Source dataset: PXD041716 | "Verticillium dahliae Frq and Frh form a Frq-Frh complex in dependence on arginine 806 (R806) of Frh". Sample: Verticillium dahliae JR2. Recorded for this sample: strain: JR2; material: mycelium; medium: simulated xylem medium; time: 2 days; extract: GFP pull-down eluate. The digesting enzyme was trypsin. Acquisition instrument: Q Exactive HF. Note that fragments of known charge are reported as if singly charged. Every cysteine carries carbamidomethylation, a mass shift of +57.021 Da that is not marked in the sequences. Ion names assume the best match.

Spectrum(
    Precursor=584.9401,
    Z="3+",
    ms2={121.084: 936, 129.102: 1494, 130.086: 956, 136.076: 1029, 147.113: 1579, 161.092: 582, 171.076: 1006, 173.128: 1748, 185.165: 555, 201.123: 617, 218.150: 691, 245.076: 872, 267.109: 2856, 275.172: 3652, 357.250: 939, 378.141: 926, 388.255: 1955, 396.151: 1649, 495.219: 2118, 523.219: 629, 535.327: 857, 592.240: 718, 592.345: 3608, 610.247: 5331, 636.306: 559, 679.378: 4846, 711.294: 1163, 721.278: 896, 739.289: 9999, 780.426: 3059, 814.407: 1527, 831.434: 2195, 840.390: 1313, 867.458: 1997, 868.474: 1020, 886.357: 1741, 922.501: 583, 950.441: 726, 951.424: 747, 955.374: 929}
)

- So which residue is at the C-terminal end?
  Lysine, K.

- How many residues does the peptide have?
  Peptide length = 16 residues.

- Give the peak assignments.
  y1 (147.113), y2 (218.150), y3 (275.172), y4 (388.255), y5 (535.327), y6 (592.345), y7 (679.378), y8 (780.426), y9 (867.458), b2 (267.109), b3 (396.151), b4 (495.219), b5 (610.247), b6 (739.289), b7 (886.357), y1-H2O (129.102), y1-NH3 (130.086), y2-NH3 (201.123), b3-H2O (378.141), b5-H2O (592.240), b6-H2O (721.278), b8-H2O (955.374), a6 (711.294), int(DE) (245.076)

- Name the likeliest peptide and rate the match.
  HEEVDEFSTSGFIGAK - almost certain

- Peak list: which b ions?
  b2, b3, b4, b5, b6 and b7.

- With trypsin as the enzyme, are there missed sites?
  No missed cleavages.